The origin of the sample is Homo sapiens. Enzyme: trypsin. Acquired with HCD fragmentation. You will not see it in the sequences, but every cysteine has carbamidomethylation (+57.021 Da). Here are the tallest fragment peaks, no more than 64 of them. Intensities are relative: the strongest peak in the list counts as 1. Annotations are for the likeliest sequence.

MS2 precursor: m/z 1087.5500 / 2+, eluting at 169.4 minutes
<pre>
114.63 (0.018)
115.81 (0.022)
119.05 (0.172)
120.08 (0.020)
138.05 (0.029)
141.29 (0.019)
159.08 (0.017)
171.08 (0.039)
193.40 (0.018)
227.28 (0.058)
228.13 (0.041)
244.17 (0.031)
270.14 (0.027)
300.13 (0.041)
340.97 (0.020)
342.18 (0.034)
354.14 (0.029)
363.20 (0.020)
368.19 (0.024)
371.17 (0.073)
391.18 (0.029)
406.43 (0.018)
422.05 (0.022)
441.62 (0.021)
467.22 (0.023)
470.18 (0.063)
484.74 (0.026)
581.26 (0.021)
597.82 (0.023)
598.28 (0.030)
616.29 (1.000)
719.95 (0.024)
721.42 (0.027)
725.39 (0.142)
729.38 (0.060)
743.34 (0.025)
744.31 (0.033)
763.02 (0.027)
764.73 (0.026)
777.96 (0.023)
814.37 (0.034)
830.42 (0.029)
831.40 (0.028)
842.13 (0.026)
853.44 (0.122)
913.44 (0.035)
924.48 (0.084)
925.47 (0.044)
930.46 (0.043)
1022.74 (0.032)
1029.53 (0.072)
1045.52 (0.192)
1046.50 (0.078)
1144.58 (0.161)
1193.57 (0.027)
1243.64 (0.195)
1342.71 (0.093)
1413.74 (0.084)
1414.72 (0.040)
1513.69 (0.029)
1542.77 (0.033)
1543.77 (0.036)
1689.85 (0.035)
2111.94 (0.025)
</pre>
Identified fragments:
m/z 391.18: y_3
m/z 616.29: y_5
m/z 729.38: y_6
m/z 830.42: y_7
m/z 1045.52: y_9
m/z 1144.58: y_10
m/z 1243.64: y_11
m/z 1342.71: y_12
m/z 1413.74: y_13
m/z 1542.77: y_14
m/z 1689.85: y_15
m/z 228.13: b_2
m/z 342.18: b_3
m/z 831.40: b_8
m/z 930.46: b_9
m/z 1029.53: b_10
m/z 598.28: y_5-H2O
m/z 467.22: b_5-NH3
m/z 743.34: b_7-NH3
m/z 814.37: b_8-NH3
m/z 913.44: b_9-NH3
m/z 300.13: int. NNA
m/z 371.17: int. NNAA
m/z 120.08: imm F
m/z 1543.77: y_14 isotope
Interpretation: INNAAFEAVVVTNTIPQEDK picked at isotope +1
Probability: 0.90
Modified residues: none | Formula: C95H153N25O33 | Theoretical neutral mass: 2172.1063 Da | From protein: Ribose-phosphate pyrophosphokinase 2 (PRPS2, P11908) | Neutral mass: 2173.085 Da (M+1 peak) | Order not fixed by the main ion series: I1-N2, T12-N13, P16-Q17, E18-K20